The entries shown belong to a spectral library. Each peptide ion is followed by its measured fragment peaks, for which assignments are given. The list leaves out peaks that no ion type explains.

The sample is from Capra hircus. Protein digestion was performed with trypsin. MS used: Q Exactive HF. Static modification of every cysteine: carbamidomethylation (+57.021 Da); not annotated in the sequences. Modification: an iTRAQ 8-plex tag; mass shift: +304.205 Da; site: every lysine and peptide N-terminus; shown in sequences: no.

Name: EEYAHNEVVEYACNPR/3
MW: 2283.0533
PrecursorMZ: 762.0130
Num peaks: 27
102.055 34 imm. E
110.071 999 imm. H
112.087 34 imm. R-NH3
136.076 95 imm. Y
175.119 65 y1
201.124 52 internal EV-CO
229.119 30 internal EV
252.109 36 internal HN
255.147 61 y2-NH3
272.170 93 y2
305.210 55 tag ion
369.189 30 y3-NH3
434.252 69 b1
467.732 73 b5++
524.750 99 b6++
535.298 36 a2
563.294 114 b2
589.273 85 b7++
617.284 36 y5
698.363 53 a3
726.356 139 b3
769.397 29 a4
780.342 71 y6
797.397 213 b4
909.395 76 y7
1008.451 84 y8
1107.525 41 y9
How sure: probable